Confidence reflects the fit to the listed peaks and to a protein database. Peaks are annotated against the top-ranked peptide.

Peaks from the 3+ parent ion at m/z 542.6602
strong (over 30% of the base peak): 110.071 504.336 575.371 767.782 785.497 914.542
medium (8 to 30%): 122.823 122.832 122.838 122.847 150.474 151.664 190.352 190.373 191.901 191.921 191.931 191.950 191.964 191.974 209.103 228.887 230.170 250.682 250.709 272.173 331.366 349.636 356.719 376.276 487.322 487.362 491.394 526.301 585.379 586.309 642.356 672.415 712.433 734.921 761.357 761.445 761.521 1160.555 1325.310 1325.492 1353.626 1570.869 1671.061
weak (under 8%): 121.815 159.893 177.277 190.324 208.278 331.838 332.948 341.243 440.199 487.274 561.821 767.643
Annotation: [(376.276, "y1 +K[TMT6plex]"), (504.336, "y2 +Q"), (575.371, "y3 +A"), (712.433, "y4 +H"), (356.719, "y4²⁺"), (642.356, "y9²⁺"), (585.379, "b3 +[TMT6plex]-ILE"), (672.415, "b4 +S"), (785.497, "b5 +L"), (914.542, "b6 +E"), (526.301, "b7²⁺ +H"), (561.821, "b8²⁺ +A"), (209.103, "int. HA"), (110.071, "imm(H)"), (230.170, "intact tag")]
Suggested sequence: [TMT6plex]-ILESLEHAQK[TMT6plex]
Conf.: near certain, 99%
PTMs: a TMT 6/10/11-plex tag on the N-terminus and a TMT 6/10/11-plex tag on K10 | Intensity explained: 47% | Cleavages seen: 8 of 9 | Measured neutral mass: 1624.959 Da | Termini: one end was not made by the enzyme | Order not shown by the fragments: L2-E3

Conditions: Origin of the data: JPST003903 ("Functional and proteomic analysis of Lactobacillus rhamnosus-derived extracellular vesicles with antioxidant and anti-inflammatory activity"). Material from Lacticaseibacillus rhamnosus was analysed. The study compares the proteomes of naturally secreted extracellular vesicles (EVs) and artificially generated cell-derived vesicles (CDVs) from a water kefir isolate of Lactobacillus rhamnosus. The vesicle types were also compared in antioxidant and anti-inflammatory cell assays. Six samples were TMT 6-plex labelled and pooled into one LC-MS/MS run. Conditions of this sample: strain: BS-Pro-8 (KCTC 15876BP); material: bacterial vesicles (extracellular vesicles and cell-derived vesicles, pooled); method: TMT 6-plex, nano-LC C18, Orbitrap Exploris 480; tmt channels: extracellular vesicles and cell-derived vesicles. Proteolysis was carried out with trypsin. For these spectra the fragmentation method was HCD.